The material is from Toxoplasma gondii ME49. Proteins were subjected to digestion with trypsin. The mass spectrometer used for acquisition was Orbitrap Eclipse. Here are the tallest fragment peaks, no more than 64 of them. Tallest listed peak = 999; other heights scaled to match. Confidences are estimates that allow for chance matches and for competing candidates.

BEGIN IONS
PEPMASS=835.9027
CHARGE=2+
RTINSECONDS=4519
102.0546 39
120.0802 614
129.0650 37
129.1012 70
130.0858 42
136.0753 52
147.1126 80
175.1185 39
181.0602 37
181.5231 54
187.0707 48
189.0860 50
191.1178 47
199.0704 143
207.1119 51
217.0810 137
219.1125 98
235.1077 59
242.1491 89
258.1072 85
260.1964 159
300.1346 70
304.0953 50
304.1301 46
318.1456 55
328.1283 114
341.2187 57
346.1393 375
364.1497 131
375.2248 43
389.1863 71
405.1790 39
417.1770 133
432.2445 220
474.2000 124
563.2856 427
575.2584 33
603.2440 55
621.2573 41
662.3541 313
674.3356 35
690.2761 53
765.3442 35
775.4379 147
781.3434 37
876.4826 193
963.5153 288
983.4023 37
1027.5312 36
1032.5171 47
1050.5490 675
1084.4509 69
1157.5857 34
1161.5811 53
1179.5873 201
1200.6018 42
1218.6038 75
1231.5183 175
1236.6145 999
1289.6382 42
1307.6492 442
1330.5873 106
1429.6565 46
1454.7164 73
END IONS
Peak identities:
- y(1) +K, 147.1126
- y(2) +I, 260.1964
- y(3) +D, 375.2248
- y(4) +G, 432.2445
- y(5) +M, 563.2856
- y(6) +V, 662.3541
- y(7) +L, 775.4379
- y(8) +T, 876.4826
- y(9) +S, 963.5153
- y(10) +S, 1050.5490
- y(11) +E, 1179.5873
- y(12) +G, 1236.6145
- y(13) +A, 1307.6492
- y(14) +F, 1454.7164
- b(2) +ES, 217.0810
- b(3) +F, 364.1497
- y(1)-H2O, 129.1012
- y(1)-NH3, 130.0858
- y(11)-H2O, 1161.5811
- y(12)-H2O, 1218.6038
- y(13)-H2O, 1289.6382
- b(2)-H2O, 199.0704
- b(3)-H2O, 346.1393
- b(4)-H2O, 417.1770
- b(5)-H2O, 474.2000
- b(6)-H2O, 603.2440
- b(7)-H2O, 690.2761
- a(1), 102.0546
- a(2), 189.0860
- int AG, 129.0650
- int GE, 187.0707
- int FA-CO, 191.1178
- int SF-CO, 207.1119
- int FA, 219.1125
- int SF, 235.1077
- int AGE, 258.1072
- int MGD, 304.0953
- int FAGE, 405.1790
- immonium F, 120.0802
First choice: ESFAGESSTLVMGDIK (firm)
Modified residues: none
Formula: C71H115N17O27S
Monoisotopic mass: 1669.7869 Da
Error: +2.4 ppm
Share of listed intensity explained: 83%
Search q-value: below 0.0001
Source protein: Formate-nitrite transporter 1 (TGME49_209800, A0A125YSC7)
Neutral mass: 1669.791 Da